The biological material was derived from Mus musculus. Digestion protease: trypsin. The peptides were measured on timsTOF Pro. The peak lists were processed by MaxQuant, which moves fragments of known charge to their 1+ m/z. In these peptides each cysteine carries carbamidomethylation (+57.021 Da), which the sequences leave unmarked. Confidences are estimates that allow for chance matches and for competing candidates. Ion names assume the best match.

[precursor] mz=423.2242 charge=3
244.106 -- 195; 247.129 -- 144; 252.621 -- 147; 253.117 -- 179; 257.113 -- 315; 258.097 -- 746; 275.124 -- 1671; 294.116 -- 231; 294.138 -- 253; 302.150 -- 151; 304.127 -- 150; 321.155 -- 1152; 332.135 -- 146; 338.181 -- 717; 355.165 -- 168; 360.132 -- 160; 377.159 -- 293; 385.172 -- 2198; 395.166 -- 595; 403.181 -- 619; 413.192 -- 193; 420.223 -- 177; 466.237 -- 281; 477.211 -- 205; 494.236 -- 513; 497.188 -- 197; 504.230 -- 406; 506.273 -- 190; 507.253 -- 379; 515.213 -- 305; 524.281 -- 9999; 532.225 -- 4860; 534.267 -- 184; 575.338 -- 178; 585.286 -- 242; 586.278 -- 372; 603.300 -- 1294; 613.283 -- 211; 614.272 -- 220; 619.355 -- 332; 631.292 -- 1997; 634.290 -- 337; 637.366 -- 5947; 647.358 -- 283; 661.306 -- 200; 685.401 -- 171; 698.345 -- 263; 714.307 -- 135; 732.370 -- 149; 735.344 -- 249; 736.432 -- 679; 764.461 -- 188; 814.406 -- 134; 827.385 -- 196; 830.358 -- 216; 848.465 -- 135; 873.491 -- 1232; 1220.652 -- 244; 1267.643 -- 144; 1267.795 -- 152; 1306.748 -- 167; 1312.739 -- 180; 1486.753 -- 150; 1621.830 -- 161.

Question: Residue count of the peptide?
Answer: Peptide length = 10 residues.

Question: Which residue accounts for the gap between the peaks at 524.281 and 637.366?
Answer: Peak-to-peak difference 113.085; matches leucine or isoleucine (L/I), residue mass 113.084.

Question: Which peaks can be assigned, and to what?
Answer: y2 +YR (338.181) | y4 +SV (524.281) | y5 +I (637.366) | y6 +V (736.432) | b2 +HH (275.124) | b3 +Q (403.181) | b4 +E (532.225) | b5 +V (631.292) | y2-NH3 (321.155) | y3-NH3 (420.223) | y4-H2O (506.273) | y4-NH3 (507.253) | y5-H2O (619.355) | b2-H2O (257.113) | b3-H2O (385.172) | b5-H2O (613.283) | b5-NH3 (614.272) | a2 (247.129) | a4 (504.230) | a5 (603.300) | precursor (1267.643) | internal HQE-H2O (377.159) | internal HQE (395.166) | internal HQEV (494.236)

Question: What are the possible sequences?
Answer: HHQEVISVYR
Confidence: 99%